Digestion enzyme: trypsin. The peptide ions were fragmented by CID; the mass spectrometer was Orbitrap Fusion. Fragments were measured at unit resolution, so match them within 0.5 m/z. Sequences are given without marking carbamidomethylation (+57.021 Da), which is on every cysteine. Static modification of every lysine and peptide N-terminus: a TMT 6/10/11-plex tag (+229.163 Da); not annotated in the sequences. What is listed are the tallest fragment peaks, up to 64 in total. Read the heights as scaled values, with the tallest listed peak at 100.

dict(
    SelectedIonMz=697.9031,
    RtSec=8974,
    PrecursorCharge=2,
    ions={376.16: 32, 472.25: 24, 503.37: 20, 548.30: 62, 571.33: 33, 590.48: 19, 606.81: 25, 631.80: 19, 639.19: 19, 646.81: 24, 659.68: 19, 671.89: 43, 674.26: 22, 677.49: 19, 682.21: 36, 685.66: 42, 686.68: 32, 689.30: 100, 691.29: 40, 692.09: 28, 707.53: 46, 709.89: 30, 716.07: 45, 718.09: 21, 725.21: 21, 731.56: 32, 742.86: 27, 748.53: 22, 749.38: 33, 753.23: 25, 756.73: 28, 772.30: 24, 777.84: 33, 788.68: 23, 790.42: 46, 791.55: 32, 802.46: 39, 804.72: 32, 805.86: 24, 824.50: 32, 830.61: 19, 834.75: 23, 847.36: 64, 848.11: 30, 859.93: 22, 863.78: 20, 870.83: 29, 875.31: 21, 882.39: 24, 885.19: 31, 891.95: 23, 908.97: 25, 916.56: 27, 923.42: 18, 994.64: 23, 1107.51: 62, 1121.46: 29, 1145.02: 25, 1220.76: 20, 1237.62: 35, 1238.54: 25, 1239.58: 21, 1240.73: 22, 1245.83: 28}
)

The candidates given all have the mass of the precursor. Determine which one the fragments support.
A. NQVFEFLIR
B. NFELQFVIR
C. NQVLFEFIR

Answer: A

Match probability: 99%
What each peak is:
b5: 847.36
b7: 1107.51
y4: 548.30
b3: 571.33
y6: 824.50
b2: 472.25
b6: 994.64
b8: 1220.76
y5: 677.49
y7: 923.42